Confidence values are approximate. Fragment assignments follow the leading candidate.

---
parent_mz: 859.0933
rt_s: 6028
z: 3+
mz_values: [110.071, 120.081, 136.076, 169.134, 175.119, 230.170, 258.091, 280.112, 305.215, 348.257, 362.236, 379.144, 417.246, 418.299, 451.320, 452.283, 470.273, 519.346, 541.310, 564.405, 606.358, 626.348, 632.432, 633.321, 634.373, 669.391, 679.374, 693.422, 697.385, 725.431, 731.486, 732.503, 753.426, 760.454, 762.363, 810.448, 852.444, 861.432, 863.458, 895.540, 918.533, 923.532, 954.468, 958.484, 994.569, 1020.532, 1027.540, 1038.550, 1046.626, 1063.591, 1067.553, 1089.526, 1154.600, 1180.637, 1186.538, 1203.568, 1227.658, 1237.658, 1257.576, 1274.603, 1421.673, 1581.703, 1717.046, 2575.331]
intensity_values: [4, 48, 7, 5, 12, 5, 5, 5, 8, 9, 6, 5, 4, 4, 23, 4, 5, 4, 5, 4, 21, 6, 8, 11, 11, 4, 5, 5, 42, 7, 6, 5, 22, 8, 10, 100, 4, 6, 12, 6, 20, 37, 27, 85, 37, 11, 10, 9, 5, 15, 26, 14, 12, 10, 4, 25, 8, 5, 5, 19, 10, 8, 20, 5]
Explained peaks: 175.12 (y1) | 417.25 (y3) | 633.32 (y5) | 762.36 (y6) | 861.43 (y7) | 958.48 (y8) | 1089.53 (y9) | 1203.57 (y10) | 1274.60 (y11) | 1421.67 (y12) | 1581.70 (y13) | 362.24 (b1) | 606.36 (b3) | 753.43 (b4) | 810.45 (b5) | 923.53 (b6) | 994.57 (b7) | 1154.60 (b8) | 1186.54 (y10-NH3) | 1257.58 (y11-NH3) | 725.43 (a4) | 895.54 (a6) | 379.14 (int(AC(+57.02)F)) | 120.08 (imm(F)) | 305.22 (cleaved tag)
Proposed sequence: (+304.21)-GPFFGLAC(+57.02)FANMPVESELER 0.99
Chemical formula: C110[13C]7H176N26[15N]2O33S2 | Bond coverage: 16 of 19 | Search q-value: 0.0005 | From protein: DENN domain-containing protein 11 (Dennd11, Q0PGW2) | Location: 128-147 | Species: Rattus norvegicus

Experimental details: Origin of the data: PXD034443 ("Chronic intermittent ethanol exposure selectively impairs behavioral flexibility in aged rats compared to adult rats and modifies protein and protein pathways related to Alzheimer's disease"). Source organism: Rattus norvegicus. Conditions of this sample: material: hippocampus; time: aged (70 weeks old at start); tmt mix: ethanol gavage and water gavage rats; fraction: 13. Proteins were proteolysed with trypsin. Source instrument: Q Exactive HF.